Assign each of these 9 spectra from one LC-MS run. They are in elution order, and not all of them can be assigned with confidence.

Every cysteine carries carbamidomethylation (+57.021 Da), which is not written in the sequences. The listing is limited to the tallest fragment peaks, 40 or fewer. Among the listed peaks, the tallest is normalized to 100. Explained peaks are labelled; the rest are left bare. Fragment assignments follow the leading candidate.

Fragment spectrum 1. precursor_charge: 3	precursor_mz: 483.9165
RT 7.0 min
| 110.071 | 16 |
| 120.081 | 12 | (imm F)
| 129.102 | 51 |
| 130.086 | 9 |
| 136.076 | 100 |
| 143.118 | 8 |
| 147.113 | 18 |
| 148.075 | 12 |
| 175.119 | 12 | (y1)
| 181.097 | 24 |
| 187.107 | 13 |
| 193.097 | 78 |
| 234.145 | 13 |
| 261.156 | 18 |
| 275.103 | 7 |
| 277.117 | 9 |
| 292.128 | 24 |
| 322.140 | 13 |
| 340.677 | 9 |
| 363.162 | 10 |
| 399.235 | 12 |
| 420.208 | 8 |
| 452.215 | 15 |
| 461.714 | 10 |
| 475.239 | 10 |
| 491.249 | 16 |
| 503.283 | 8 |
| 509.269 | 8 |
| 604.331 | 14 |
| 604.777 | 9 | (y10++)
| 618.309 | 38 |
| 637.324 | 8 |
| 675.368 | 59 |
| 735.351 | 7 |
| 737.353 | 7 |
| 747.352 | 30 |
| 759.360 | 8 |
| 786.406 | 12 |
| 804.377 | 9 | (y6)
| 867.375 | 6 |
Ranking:
#1 KLFADAEDEQKR, probability 65%

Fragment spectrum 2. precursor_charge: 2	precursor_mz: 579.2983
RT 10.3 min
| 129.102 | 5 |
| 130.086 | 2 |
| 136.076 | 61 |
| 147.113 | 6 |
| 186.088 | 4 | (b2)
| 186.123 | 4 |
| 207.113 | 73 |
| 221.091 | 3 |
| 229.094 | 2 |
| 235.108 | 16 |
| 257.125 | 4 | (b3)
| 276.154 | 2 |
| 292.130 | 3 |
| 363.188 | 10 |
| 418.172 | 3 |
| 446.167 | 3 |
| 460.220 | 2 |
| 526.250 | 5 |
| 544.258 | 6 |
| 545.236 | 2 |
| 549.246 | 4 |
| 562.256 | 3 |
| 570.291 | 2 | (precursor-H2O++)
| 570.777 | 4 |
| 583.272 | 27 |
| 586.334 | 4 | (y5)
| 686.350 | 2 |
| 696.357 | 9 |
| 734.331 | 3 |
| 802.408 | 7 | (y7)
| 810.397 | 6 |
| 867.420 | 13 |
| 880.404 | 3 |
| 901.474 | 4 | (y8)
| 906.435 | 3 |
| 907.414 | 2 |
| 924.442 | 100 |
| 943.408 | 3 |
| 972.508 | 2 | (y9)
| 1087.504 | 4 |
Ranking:
#1 NAAVSEPLNSR, probability 50%
Likely interfering peptide: AYGGNIGYSEK [z=2] - 147.113 y1; 235.108 b2; 276.154 y2; 292.130 b3; 363.188 y3; 526.250 y4; 583.272 y5; 696.357 y6; 810.397 y7; 867.420 y8; 924.442 y9; 1087.504 y10

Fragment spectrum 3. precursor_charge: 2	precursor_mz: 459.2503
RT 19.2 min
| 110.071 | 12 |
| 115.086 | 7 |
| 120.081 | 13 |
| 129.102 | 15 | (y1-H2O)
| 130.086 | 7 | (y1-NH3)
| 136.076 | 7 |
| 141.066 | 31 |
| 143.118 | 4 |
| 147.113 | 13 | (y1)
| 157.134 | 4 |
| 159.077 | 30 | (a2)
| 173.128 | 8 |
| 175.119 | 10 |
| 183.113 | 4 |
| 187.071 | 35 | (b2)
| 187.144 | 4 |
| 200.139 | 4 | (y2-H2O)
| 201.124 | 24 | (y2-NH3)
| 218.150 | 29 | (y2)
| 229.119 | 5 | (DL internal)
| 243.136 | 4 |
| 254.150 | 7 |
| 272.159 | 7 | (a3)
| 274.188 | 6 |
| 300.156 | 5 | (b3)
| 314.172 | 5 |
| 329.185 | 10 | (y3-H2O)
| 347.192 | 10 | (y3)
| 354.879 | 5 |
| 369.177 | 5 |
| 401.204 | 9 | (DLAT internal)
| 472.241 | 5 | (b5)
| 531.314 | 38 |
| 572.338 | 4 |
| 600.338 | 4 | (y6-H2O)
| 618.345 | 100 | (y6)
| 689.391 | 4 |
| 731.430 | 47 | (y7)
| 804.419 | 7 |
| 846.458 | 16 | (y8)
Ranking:
#1 ADLATVEAK, probability 95%
Cleavages seen: 7 of 8

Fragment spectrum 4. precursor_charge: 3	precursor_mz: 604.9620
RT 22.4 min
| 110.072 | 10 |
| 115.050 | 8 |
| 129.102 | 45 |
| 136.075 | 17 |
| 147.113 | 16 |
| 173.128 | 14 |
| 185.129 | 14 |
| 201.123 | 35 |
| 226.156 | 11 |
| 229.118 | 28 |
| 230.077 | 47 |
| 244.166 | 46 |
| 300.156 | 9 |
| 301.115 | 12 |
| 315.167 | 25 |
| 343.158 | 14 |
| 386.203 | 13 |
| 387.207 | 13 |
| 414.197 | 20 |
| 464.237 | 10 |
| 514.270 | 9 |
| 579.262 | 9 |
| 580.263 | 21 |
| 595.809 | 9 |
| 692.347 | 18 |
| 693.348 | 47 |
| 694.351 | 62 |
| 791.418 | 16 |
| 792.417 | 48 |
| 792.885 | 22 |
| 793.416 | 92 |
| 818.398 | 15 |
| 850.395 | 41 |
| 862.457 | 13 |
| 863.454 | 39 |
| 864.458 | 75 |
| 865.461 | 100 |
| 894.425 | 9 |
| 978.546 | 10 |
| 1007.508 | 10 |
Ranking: unidentified

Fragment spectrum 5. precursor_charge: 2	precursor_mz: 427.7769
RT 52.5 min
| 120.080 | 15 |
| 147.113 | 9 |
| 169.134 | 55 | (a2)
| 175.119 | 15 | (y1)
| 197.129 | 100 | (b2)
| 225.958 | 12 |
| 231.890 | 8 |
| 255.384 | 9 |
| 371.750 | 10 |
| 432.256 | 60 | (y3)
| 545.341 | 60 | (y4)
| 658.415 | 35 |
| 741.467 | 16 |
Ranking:
#1 VPLLKER, probability 70%
#2 PVIKIER, probability 5%
More than one peptide fits the precursor and some of the fragments.

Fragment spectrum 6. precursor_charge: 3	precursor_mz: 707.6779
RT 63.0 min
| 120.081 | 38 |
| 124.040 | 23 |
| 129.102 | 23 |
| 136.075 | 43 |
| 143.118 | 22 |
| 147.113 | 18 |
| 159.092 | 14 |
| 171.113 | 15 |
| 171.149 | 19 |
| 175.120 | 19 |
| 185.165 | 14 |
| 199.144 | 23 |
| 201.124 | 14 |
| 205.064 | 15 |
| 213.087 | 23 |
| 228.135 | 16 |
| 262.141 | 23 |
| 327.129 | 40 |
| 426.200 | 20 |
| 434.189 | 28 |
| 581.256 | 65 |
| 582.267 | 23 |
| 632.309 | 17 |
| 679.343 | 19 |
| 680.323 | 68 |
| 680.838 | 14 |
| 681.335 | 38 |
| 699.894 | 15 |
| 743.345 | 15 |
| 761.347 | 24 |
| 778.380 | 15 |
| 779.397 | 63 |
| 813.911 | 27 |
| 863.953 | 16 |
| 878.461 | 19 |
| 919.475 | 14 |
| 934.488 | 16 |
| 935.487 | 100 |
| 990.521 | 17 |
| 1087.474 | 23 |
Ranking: no confident match

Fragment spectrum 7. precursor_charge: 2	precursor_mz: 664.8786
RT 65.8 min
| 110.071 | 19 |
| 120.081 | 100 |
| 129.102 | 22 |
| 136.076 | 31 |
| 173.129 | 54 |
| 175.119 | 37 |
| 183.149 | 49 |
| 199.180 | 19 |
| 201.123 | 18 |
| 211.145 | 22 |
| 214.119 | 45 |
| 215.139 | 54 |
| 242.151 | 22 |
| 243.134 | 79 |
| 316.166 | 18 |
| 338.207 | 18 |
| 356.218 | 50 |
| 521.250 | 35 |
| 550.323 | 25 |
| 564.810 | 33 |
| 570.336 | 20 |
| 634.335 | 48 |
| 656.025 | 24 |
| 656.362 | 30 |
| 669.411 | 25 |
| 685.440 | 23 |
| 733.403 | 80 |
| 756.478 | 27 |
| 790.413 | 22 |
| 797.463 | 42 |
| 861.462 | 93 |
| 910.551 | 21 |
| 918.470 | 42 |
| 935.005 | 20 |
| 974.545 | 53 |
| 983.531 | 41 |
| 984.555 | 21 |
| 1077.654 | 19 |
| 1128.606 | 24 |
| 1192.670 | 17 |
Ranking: no confident match

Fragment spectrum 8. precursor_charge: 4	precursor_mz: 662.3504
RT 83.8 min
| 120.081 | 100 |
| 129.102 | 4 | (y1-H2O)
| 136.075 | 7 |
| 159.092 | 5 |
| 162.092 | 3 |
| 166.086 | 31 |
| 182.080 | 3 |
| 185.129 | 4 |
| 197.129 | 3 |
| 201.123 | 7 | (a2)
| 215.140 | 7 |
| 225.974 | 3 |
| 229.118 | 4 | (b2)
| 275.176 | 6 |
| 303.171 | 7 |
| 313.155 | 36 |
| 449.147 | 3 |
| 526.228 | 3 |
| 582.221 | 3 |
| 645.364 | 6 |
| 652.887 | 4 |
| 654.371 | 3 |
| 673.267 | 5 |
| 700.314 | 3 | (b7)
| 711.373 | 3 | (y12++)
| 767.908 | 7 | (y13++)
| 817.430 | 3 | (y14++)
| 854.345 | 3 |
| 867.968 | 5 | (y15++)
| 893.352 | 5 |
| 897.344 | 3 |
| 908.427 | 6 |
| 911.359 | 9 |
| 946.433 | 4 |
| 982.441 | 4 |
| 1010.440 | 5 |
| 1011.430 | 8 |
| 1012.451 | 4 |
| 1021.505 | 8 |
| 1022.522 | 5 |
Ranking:
#1 VEAGDDILVTVLSCLEHEHVIGLK, probability 90%
Cleavages seen: 6 of 23; Taxon: Scophthalmus maximus

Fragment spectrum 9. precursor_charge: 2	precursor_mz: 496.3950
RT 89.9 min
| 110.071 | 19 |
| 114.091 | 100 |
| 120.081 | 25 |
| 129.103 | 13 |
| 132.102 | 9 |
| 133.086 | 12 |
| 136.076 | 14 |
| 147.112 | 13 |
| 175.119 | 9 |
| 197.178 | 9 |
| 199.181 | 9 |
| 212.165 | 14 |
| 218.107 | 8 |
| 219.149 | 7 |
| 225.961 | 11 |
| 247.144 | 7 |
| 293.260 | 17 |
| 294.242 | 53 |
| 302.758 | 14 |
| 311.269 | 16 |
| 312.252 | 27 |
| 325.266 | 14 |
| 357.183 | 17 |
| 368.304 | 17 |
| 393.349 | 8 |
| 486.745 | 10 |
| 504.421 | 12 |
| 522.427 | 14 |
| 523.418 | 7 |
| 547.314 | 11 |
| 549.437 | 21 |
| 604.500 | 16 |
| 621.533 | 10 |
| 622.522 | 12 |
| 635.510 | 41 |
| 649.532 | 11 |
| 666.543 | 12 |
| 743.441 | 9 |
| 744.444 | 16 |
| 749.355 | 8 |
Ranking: not identified

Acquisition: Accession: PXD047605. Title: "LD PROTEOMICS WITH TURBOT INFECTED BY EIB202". Sample source (organism): Scophthalmus maximus. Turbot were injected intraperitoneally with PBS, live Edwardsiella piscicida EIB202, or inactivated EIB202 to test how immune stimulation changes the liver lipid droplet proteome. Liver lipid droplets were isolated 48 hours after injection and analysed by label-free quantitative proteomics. Sample details: material: liver lipid droplets; time: 48 hours post-injection; treatment: PBS injection (control). Proteolysis: trypsin. The mass spectrometer used was Q Exactive HF, with HCD as the fragmentation method.